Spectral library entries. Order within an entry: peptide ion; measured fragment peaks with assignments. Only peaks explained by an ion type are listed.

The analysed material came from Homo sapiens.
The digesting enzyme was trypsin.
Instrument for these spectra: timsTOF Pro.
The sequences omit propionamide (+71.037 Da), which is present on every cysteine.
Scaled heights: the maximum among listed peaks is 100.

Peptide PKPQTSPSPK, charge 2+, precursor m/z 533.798
244.166 7 y2
331.201 5 y3
410.235 6 y4-H2O
421.228 14 y8++
428.254 15 y4
485.270 6 y9++
525.288 8 prec-NH3++
598.315 6 y6-H2O
616.322 11 y6
726.365 3 y7-H2O
795.436 3 a8
823.431 7 b8
824.423 3 y8-NH3
841.444 100 y8
969.554 1 y9
Match confidence: very strong, 99%

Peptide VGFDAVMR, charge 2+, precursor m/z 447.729
263.102 3 internal FD
289.136 7 y2-NH3
306.160 5 y2
320.124 14 internal GFD
391.160 7 internal GFDA
405.229 11 y3
433.207 4 internal FDAV
476.266 50 y4
490.224 4 b5
591.291 63 y5
738.363 25 y6
777.370 4 y7-H2O
795.381 100 y7
Match confidence: very strong, 99%

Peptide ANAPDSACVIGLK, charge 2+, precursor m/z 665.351
317.221 9 y3
387.208 9 internal CVI
430.304 47 y4
432.188 8 internal SACV
528.278 25 y10-H2O++
529.367 16 y5
537.288 100 y10++
644.273 7 internal PDSACV
656.332 17 prec-H2O++
703.417 36 y6
774.455 28 y7
861.484 55 y8
976.514 81 y9
1073.571 65 y10
1144.593 21 y11
Match confidence: very strong, 99%